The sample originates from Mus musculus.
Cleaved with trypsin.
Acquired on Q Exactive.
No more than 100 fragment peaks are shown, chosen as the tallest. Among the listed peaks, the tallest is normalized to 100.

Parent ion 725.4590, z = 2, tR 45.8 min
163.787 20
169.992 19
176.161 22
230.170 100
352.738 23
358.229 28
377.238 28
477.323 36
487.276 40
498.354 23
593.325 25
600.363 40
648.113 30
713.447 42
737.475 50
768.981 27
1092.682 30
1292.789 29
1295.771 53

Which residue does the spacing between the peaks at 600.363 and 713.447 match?
They sit 113.084 apart, and that matches leucine or isoleucine (L/I) (residue mass 113.084).

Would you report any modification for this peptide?
Modified: yes (a TMT 6/10/11-plex tag on the N-terminus and a TMT 6/10/11-plex tag on K8).

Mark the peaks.
whole tag 230.170
b1 358.229
y2 477.323
b2 487.276
b3 600.363
b4 713.447
y4 737.475
y7 1092.682

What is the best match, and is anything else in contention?
#1 (+229.16)-QELIFLTK(+229.16) - 99%

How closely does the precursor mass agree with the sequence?
The theoretical m/z is 725.4577, which gives an error of +1.8 ppm.

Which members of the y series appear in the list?
y2, y4 and y7.

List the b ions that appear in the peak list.
b1, b2, b3 and b4.

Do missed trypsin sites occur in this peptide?
Zero missed sites.